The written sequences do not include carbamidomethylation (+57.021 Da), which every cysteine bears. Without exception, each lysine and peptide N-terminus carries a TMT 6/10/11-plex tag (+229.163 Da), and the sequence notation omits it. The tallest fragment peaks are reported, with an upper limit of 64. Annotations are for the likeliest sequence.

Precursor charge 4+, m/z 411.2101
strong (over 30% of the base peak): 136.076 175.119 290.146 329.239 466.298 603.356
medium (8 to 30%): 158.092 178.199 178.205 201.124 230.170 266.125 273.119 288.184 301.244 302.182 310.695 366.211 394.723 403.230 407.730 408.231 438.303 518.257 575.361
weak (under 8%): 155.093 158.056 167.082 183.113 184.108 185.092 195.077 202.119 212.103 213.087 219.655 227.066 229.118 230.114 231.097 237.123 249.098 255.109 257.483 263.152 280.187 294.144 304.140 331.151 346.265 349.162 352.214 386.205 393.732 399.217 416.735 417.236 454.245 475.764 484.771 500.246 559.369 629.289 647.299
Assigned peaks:
- Imm-Y, 136.076
- y1-NH3, 158.092
- y1, 175.119
- int DI-CO, 201.124
- y3++, 202.119
- int QT-H2O, 212.103
- int DI, 229.118
- int QT, 230.114
- intact tag, 230.170
- int HQ, 266.125
- y2-NH3, 273.119
- y2, 290.146
- a1, 301.244
- b3++, 302.182
- b1, 329.239
- b4++, 366.211
- y3-NH3, 386.205
- y3, 403.230
- b5-H2O++, 407.730
- b5-H2O++ M+1, 408.231
- b5++, 416.735
- a2, 438.303
- b2, 466.298
- y4-H2O, 500.246
- y4, 518.257
- a3, 575.361
- b3, 603.356
- y5-H2O, 629.289
- y5, 647.299
Possible identities:
  VHHQTYEDIDR (0.99)
Elemental formula: C68[13C]4H109N20[15N]O23
Precursor error: +0.2 ppm
Matched intensity: 79%
Backbone bonds with an ion: 10 of 10
Source protein: Small ribosomal subunit protein mS22 (Mrps22, Q9CXW2)
Location: 244-254
Species: Mus musculus
Neutral mass: 1640.811 Da
Stretches of unproven order: none

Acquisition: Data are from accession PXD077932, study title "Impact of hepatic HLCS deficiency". Source species: Mus musculus. Recorded for this sample: run type: fraction series; material: liver; genotype: Hlcs floxed; time: 24 h fasted; tmt mix: eGFP-injected control and iCre-injected Hlcs liver knockout; fraction: 8. The digest was prepared with trypsin. Spectra from Orbitrap Fusion Lumos, fragmentation method HCD.